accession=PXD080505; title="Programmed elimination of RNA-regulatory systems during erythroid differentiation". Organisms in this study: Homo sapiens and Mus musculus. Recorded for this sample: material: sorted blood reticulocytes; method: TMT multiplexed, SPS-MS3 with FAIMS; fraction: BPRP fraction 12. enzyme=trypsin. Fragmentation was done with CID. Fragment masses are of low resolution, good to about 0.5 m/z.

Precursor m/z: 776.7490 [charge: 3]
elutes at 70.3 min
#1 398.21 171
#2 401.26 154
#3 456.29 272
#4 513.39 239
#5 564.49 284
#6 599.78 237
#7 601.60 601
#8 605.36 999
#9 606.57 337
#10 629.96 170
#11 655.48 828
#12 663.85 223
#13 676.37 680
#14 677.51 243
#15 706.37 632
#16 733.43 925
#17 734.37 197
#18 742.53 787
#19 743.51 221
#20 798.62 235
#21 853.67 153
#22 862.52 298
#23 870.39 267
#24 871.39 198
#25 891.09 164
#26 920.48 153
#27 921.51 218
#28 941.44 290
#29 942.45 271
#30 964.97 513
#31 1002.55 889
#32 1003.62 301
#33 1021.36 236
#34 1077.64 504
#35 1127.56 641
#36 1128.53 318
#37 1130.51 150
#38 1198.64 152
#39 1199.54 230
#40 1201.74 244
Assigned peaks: 401.26 = y3, 456.29 = b2, 513.39 = b3, 564.49 = y10++, 599.78 = y11++, 601.60 = b10++, 605.36 = y5, 629.96 = b11++, 663.85 = y12++, 676.37 = b4, 677.51 = b4 isotope, 733.43 = b5, 734.37 = b5 isotope, 742.53 = y6, 743.51 = y6 isotope, 798.62 = y15++, 862.52 = b15++, 870.39 = y7, 891.09 = b16++, 941.44 = y8, 964.97 = b17++, 1002.55 = b8, 1003.62 = b8 isotope, 1021.36 = b18++, 1077.64 = b19++, 1127.56 = y10, 1128.53 = y10 isotope, 1130.51 = b9, 1198.64 = y11, 1201.74 = b10
What it could be:
#1 (+229.16)-LLGYGPGDQAGEAQHGFLLR, probability 99%
Formula: C102[13C]4H163N28[15N]O30
Mass error: +1.1 ppm
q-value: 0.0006
Species: Mus musculus
Neutral mass: 2327.225 Da